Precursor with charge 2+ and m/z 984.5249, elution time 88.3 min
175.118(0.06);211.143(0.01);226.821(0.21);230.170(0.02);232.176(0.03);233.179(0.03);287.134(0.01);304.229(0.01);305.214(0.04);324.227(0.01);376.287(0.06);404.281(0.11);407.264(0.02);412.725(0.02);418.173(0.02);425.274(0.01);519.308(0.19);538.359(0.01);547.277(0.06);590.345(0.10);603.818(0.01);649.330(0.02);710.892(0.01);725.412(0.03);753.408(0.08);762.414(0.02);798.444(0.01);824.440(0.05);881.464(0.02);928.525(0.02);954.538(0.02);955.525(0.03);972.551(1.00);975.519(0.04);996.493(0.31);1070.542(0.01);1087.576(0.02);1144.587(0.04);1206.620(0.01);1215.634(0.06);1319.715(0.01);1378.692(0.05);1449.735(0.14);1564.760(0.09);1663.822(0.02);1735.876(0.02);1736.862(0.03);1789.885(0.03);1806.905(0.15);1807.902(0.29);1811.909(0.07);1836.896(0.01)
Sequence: [TMTpro]-VDAYAGDPILTLMER (confidence 0.99)
Elemental formula: C81[13C]7H143N19[15N]2O27S; Mass error: -0.3 ppm; Matched intensity: 71%; Bond coverage: 10 of 14; Neutral mass: 1967.035 Da
Peak identities:
mz,ion
972.551,y8
996.493,b7
519.308,b2
1449.735,y13
404.281,b1
590.345,b3
1564.760,y14
753.408,b4
1215.634,y11
175.118,y1
376.287,a1
824.440,b5
1378.692,y12
305.214,intact tag
975.519,parent-H2O^2
1144.587,y10
725.412,a4
955.525,y8-NH3
418.173,y3-NH3
954.538,y8-H2O
881.464,b6
649.330,y5
762.414,y6
1087.576,y9
425.274,int. PILT
538.359,int. PILTL
1206.620,b9
324.227,int. PIL
1070.542,y9-NH3
211.143,int. PI
1319.715,b10
287.134,y2-NH3

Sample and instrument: Proteins were subjected to digestion with trypsin. MS/MS acquired on Orbitrap Fusion Lumos.